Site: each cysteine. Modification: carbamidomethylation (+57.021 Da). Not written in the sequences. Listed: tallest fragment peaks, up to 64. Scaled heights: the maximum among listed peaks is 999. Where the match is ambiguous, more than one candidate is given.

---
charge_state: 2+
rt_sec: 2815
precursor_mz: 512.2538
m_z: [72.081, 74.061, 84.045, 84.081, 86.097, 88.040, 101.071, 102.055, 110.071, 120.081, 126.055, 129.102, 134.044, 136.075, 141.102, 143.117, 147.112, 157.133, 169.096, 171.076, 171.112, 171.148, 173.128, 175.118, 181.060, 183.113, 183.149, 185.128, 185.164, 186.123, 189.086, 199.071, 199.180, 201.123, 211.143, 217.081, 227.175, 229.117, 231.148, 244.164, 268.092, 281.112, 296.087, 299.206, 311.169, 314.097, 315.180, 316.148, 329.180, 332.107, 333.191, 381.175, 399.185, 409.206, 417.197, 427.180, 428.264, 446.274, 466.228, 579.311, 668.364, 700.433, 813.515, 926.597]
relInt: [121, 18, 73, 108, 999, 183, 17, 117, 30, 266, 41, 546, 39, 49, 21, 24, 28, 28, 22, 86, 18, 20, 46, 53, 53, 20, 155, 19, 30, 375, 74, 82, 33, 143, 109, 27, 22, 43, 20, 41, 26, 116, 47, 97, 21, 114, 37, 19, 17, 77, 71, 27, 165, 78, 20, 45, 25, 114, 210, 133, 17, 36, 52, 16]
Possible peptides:
- ESDILGKFD (secure)
Theoretical neutral mass: 1022.4920 Da; Intensity explained: 64%; Cleavages seen: 7 of 8; Observed mass: 1022.493 Da; Order taken from the database: E1-S2
Peaks accounted for:
- 84.045: imm. E-H2O
- 84.081: imm. K-NH3
- 86.097: imm. L/I
- 88.040: imm. D
- 102.055: a1
- 120.081: imm. F
- 134.044: y1
- 143.117: internal LG-CO
- 171.112: internal LG
- 186.123: internal GK
- 189.086: a2
- 199.071: b2-H2O
- 199.180: internal IL-CO
- 201.123: internal DI-CO
- 217.081: b2
- 227.175: internal IL
- 229.117: internal DI
- 281.112: y2
- 299.206: internal LGK
- 314.097: b3-H2O
- 316.148: internal SDI
- 332.107: b3
- 333.191: internal GKF
- 409.206: y3
- 427.180: b4-H2O
- 446.274: internal LGKF
- 466.228: y4
- 579.311: y5

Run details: This sample is of Phaeodactylum tricornutum origin. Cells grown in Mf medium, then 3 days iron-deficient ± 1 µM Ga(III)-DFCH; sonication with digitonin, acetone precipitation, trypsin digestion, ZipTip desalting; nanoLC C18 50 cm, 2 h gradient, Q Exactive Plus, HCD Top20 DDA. Sample conditions: material: cells. Enzyme: trypsin. The data come from Q Exactive Plus.